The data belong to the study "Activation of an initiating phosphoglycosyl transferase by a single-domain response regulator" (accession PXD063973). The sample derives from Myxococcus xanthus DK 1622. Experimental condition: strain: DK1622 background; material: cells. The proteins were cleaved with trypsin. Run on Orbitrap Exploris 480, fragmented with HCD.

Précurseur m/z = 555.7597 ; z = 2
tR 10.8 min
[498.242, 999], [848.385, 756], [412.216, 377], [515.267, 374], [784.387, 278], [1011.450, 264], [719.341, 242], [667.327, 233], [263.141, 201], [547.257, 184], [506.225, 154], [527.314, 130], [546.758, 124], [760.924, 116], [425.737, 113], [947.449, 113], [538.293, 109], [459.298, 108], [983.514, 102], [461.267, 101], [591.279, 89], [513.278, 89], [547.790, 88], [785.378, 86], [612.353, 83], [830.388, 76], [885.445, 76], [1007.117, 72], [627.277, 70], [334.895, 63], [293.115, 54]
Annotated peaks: 591.279 (y5), 719.341 (y6 +Q), 848.385 (y7 +E), 1011.450 (y8 +Y), 506.225 (y8^2), 263.141 (b2 +VY), 784.387 (y7-64), 947.449 (y8-64), 546.758 (parent-18^2), 547.257 (parent-17^2)
Putative peptide: VYEQM(ox)AEPK
P(correct): 0.99
Modified residues: oxidation on M5
Elemental formula: C48H75N11O17S
Monoisotopic mass: 1109.5063 Da
Error: -1.3 ppm
Share of listed intensity explained: 41%
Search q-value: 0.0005
Source protein: NADH-quinone oxidoreductase subunit B (nuoB, Q1D8S3)
Residues: 96-104
Protein's organism: Myxococcus xanthus
Observed mass: 1109.505 Da